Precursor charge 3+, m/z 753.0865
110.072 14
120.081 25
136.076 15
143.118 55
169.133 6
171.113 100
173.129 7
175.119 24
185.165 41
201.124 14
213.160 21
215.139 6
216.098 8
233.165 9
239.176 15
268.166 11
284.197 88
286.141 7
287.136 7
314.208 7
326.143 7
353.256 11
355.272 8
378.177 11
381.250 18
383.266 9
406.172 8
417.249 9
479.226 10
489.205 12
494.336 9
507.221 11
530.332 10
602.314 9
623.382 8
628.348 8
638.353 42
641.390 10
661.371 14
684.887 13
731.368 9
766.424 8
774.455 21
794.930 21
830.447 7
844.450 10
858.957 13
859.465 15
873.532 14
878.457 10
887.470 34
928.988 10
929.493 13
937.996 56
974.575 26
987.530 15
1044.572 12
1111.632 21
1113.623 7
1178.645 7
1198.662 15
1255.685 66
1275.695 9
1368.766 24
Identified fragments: 175.12: y(1)+; 417.25: y(3)+; 530.33: y(4)+; 661.37: y(5)+; 774.46: y(6)+; 974.58: y(8)+; 1111.63: y(9)+; 1198.66: y(10)+; 1255.69: y(11)+; 628.35: y(11)++; 1368.77: y(12)+; 684.89: y(12)++; 766.42: y(13)++; 794.93: y(14)++; 830.45: y(15)++; 858.96: y(16)++; 887.47: y(17)++; 938.00: y(18)++; 987.53: y(19)++; 171.11: b(2)+; 284.20: b(3)+; 383.27: b(4)+; 287.14: y(2)-NH3+; 878.46: y(17)-H2O++; 928.99: y(18)-H2O++; 143.12: a(2)+; 355.27: a(4)+; 173.13: int. VT-CO; 185.17: int. VL-CO; 201.12: int. VT; 213.16: int. VL; 216.10: int. TGG; 314.21: int. LVT; 110.07: imm(H); 136.08: imm(Y); 859.47: y(16)++ iso1; 929.49: y(18)-H2O++ iso1
Matches:
1. AVLVTGGAGYIGSHTVLMLLER (confident)
Modified residues: none | Error: +3.4 ppm | Intensity explained: 73% | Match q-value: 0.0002

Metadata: Cleaved with trypsin. Data were collected on Q Exactive.